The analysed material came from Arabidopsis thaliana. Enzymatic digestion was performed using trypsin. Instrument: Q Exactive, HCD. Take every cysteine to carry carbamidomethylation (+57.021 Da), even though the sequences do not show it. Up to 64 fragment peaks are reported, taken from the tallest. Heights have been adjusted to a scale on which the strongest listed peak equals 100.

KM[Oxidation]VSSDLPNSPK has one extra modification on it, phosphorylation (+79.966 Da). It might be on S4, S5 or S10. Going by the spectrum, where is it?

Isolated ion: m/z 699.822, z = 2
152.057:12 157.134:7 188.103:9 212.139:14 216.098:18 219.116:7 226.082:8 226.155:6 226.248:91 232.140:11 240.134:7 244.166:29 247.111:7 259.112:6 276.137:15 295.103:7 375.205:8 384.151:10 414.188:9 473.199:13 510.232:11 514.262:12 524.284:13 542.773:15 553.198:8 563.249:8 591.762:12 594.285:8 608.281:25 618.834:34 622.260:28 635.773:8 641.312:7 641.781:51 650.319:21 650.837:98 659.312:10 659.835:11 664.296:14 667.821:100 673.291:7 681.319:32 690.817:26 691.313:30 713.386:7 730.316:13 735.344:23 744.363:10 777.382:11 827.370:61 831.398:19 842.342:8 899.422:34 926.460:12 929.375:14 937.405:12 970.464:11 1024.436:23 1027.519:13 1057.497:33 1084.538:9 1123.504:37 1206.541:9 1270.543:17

Modification site S10, peptide KM[Oxidation]VSSDLPNS[Phospho]PK. The ion evidence from y5 at 622.260, b6 at 664.296 and y6 at 735.344 matches a modified S10 and not a modification on S5. Looking at y5 at 622.260, b6 at 664.296 and y6 at 735.344, the match is with S10, not with S4.

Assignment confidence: 99%
Annotated peaks: 212.14 b2-64; 226.16 y2-18; 244.17 y2; 259.11 b2-17; 276.14 b2; 375.21 b3; 524.28 y5-98; 622.26 y5; 635.77 y11(2+); 650.84 parent-98(2+); 664.30 b6; 667.82 parent-64(2+); 690.82 parent-18(2+); 691.31 parent-17(2+); 713.39 b7-64; 735.34 y6; 777.38 b7; 926.46 y9-98; 937.41 y8; 970.46 b9-18; 1024.44 y9; 1057.50 b10-98; 1123.50 y10; 1206.54 y11-64; 1270.54 y11